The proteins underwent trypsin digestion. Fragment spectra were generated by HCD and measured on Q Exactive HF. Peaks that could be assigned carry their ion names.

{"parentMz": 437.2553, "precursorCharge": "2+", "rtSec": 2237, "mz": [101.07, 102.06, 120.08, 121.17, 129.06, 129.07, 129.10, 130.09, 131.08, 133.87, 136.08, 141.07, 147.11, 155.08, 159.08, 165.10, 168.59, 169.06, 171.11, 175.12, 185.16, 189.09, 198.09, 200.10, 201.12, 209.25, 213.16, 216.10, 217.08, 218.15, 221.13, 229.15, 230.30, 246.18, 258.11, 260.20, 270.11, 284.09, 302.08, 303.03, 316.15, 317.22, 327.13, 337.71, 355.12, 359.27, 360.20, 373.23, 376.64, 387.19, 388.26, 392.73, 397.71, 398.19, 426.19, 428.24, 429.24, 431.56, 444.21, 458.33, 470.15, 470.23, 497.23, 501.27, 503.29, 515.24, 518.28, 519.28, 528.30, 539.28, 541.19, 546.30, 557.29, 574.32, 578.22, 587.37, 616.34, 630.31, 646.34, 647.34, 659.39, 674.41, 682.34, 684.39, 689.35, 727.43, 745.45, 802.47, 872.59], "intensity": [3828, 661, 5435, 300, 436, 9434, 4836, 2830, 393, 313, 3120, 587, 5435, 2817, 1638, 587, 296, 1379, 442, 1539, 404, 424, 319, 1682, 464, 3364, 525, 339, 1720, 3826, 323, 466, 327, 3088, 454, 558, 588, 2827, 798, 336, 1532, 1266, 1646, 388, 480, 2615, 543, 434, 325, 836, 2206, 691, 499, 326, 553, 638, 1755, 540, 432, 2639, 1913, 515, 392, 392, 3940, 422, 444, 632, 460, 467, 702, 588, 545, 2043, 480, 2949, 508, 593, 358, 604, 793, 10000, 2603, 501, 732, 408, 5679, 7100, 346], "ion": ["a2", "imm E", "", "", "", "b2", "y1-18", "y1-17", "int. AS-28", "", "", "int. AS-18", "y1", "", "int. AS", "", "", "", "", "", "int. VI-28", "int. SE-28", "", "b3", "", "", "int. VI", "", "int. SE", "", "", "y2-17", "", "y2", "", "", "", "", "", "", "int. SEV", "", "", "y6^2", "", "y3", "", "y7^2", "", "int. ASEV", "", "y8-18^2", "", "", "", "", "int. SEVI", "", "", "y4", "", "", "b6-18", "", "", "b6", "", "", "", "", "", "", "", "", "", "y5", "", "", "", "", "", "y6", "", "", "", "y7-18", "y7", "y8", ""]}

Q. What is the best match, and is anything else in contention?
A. AGASEVIVK 99%